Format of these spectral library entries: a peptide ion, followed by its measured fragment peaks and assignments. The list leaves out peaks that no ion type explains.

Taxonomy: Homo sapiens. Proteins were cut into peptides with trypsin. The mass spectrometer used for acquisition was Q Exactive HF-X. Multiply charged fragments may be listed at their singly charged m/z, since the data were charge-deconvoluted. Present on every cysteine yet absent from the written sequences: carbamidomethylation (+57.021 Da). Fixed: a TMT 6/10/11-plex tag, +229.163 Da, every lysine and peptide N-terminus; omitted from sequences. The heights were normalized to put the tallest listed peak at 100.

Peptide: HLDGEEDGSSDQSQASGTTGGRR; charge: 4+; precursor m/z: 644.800
101.071 10 immonium Q
102.055 31 immonium E
112.087 7 immonium R-NH3
145.061 6 internal GS
159.077 6 internal AS
173.056 7 internal DG
175.072 3 internal SS
175.119 25 y1
184.119 4 b1++
187.072 10 internal GE
198.088 3 internal QS-H2O
216.098 5 internal QS
230.171 25 tag ion
244.093 3 internal DQ
284.089 4 internal DGE-H2O
302.099 4 internal DGE
316.114 3 internal GEE
331.126 3 internal SDQ
339.235 10 a1
367.230 95 b1
428.237 7 y4-NH3
446.723 4 b6-H2O++
452.319 4 a2
455.727 4 b6++
480.314 25 b2
595.341 100 b3
652.363 76 b4
687.354 10 y7-NH3
753.411 42 a5
763.395 8 b5-H2O
774.386 13 y8-NH3
781.406 67 b5
791.415 10 y8
845.424 16 y9-NH3
862.450 17 y9
973.484 10 y10-NH3
990.509 8 y10
1007.464 6 b7-H2O
1025.475 12 b7
1060.515 11 y11-NH3
1077.542 39 y11
1082.499 4 b8
1188.578 51 y12-NH3
1205.601 76 y12
1649.728 10 y17-NH3
Match probability: 0.99

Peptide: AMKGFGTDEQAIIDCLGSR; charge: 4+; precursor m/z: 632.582
101.071 10 immonium Q
102.055 10 immonium E
120.081 54 immonium F
133.043 6 immonium C(cam)
158.093 5 y1-NH3
175.119 16 y1
230.171 44 tag ion
319.173 9 y3
389.150 5 internal IDC
432.258 5 y4
592.288 29 y5
707.316 26 y6
789.507 7 b3
820.400 34 y7
846.529 11 b4
933.484 13 y8
965.603 9 a5
993.597 17 b5
1004.521 6 y9
1050.620 19 b6
1123.669 8 a7
1151.670 16 b7
1266.694 100 b8
Match probability: 0.99

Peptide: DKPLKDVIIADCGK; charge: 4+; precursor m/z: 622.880
133.043 3 immonium C(cam)
230.171 23 tag ion
345.198 7 b1
376.276 7 y1
433.298 18 y2
593.329 21 y3
674.462 4 a2
683.431 2 internal PLKD
702.457 6 b2
708.356 15 y4
779.394 18 y5
892.478 8 y6
1005.563 2 y7
1104.630 2 y8
1269.851 2 b5
1384.880 100 b6
1455.952 5 a7
1483.949 46 b7
1569.038 18 a8
1597.033 46 b8
1682.121 4 a9
1710.121 16 b9
1781.153 4 b10
1787.062 2 y12
1896.182 15 b11
Match probability: 0.99